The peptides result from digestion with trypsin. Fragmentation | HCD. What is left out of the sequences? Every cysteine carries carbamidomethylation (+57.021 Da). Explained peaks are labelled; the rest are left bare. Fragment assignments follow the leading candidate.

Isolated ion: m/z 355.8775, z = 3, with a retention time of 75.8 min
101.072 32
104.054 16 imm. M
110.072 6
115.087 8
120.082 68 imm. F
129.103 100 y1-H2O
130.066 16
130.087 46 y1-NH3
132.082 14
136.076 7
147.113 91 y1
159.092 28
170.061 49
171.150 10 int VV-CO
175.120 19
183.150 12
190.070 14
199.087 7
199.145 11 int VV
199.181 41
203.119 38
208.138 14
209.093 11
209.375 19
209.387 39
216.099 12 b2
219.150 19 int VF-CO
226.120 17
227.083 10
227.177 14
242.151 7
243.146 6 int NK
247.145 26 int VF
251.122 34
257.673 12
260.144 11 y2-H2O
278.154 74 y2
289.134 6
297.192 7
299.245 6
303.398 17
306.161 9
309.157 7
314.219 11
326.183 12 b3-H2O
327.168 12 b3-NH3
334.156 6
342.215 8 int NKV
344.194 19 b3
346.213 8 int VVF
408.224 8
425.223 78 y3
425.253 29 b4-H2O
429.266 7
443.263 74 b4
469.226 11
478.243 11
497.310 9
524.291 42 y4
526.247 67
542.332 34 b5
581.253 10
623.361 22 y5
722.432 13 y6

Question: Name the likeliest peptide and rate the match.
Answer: TNKVVVFMK
Certainty: 0.99

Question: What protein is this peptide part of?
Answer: Glutaredoxin-related protein 5, mitochondrial (Grx5, Q8SXQ5), residues 50 to 58.

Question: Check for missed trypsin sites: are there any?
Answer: The enzyme failed to cut after K3, giving a count of 1.

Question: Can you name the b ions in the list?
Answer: b2, b3, b4 and b5.

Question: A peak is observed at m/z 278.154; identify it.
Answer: The annotation at m/z 278.154 is y2, which stands for the last 2 residues (MK), charge 1+.